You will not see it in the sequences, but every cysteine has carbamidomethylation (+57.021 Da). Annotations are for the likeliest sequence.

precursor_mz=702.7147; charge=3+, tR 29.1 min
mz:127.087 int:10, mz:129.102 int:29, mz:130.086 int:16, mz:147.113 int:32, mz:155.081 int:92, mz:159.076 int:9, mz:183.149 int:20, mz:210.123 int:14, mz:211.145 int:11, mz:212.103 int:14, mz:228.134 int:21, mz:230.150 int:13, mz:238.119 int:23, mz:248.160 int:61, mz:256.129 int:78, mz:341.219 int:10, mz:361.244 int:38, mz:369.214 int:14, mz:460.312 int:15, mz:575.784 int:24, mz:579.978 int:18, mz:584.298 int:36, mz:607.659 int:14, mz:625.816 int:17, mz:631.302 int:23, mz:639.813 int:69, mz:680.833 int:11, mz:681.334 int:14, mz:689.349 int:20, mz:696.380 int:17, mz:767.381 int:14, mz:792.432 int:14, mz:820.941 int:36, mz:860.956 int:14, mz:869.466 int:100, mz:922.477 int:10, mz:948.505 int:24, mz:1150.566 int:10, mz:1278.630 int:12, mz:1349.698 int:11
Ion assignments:
129.102  y1-18
130.086  y1-17
147.113  y1
183.149  a2
211.145  b2
230.150  y2-18
238.119  PGT-18 internal
248.160  y2
256.129  PGT internal
341.219  a4
361.244  y3
369.214  b4
460.312  y4
792.432  y15(2+)
820.941  y16(2+)
860.956  y17-17(2+)
869.466  y17(2+)
948.505  y19(2+)
Peptide call: IPGTPGAGGRLSPENNQVLTK (fairly high)
Modifications: none; Monoisotopic mass: 2105.1229 Da; Precursor error: -0.3 ppm; Backbone bonds with an ion: 8 of 20; Precursor neutral mass: 2105.122 Da

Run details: Conditions of this sample: run type: standard. Fragmentation method: HCD. Material: synthetic peptides.